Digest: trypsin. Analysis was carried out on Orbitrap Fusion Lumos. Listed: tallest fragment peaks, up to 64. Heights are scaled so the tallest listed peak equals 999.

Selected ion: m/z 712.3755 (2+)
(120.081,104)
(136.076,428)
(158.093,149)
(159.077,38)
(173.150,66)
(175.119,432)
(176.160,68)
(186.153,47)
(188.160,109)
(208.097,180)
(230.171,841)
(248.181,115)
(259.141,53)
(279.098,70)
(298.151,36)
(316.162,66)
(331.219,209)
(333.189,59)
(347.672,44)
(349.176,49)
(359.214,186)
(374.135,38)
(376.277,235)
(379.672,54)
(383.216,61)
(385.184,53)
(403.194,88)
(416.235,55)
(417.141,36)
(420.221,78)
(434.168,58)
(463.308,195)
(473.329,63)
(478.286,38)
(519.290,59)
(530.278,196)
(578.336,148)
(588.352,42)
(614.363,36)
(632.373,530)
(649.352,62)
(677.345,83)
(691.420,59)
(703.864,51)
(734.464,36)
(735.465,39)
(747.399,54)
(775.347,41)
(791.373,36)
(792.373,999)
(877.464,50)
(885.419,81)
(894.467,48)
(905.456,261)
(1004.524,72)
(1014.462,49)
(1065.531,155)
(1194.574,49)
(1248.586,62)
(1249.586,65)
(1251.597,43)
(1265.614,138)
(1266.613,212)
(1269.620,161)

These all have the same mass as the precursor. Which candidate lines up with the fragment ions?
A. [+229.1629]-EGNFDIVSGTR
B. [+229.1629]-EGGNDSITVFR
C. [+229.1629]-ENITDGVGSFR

Option A, [+229.1629]-EGNFDIVSGTR.

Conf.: 99%
Ion assignments: 792.37: b5; 230.17: tag ion; 632.37: y6; 175.12: y1; 905.46: b6; 331.22: a1; 530.28: b3; 359.21: b1; 1065.53: y10; 158.09: y1-NH3; 120.08: immonium F; 403.19: y4-NH3; 677.35: b4; 420.22: y4; 1004.52: b7; 316.16: y3-NH3; 649.35: a4; 333.19: y3; 519.29: y5; 434.17: internal GNFD; 416.24: b2; 747.40: y7; 259.14: y2-NH3; 703.86: precursor-NH3++; 877.46: a6; 894.47: y8; 775.35: b5-NH3; 159.08: internal GT; 614.36: y6-H2O